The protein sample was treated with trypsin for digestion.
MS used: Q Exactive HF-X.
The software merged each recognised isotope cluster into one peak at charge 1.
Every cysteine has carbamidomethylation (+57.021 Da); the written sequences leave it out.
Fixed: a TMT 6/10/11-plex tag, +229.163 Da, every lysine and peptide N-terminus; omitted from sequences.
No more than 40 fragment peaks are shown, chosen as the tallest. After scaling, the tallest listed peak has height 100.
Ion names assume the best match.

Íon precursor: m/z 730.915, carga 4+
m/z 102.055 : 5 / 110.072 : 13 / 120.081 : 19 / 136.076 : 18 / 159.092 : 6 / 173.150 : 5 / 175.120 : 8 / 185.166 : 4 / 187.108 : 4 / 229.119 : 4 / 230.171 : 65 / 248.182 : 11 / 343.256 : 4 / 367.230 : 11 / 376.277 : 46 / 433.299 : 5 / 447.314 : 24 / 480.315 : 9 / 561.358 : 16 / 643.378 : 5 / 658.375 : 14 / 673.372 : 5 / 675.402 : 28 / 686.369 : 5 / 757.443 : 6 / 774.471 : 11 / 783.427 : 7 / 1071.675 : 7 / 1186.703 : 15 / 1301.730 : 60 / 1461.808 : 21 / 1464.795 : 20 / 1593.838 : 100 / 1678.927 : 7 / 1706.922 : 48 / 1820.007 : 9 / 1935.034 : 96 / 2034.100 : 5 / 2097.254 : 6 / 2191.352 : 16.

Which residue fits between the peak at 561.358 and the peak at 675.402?
The gap amounts to 114.044; the matching residue is asparagine (N) at residue mass 114.043.

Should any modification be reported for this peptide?
None to report.

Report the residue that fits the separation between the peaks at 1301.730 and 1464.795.
Gap: 163.065 | Match: tyrosine (Y) | Residue mass: 163.063

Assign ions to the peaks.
{"376.277": "y1 +K", "447.314": "y2 +A", "561.358": "y3 +N", "675.402": "y4 +N", "774.471": "y5 +V", "367.230": "b1 +H", "480.315": "b2 +L", "643.378": "b3 +Y", "1071.675": "b5 +AK", "1186.703": "b6 +D", "1301.730": "b7 +D", "1464.795": "b8 +Y", "1593.838": "b9 +E", "1706.922": "b10 +L", "1820.007": "b11 +I", "1935.034": "b12 +D", "2034.100": "b13 +V", "658.375": "y4-NH3", "757.443": "y5-NH3", "1678.927": "a10", "229.119": "internal-ID", "102.055": "imm E", "110.072": "imm H", "136.076": "imm Y", "230.171": "whole tag"}

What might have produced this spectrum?
HLYAKDDYELIDVLVNNAK (0.99)

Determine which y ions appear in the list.
y1, y2, y3, y4 and y5.

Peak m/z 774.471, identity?
Assignment for m/z 774.471: y5, i.e. the last 5 residues (VNNAK), charge 1+.

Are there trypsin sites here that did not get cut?
1 missed: after K5.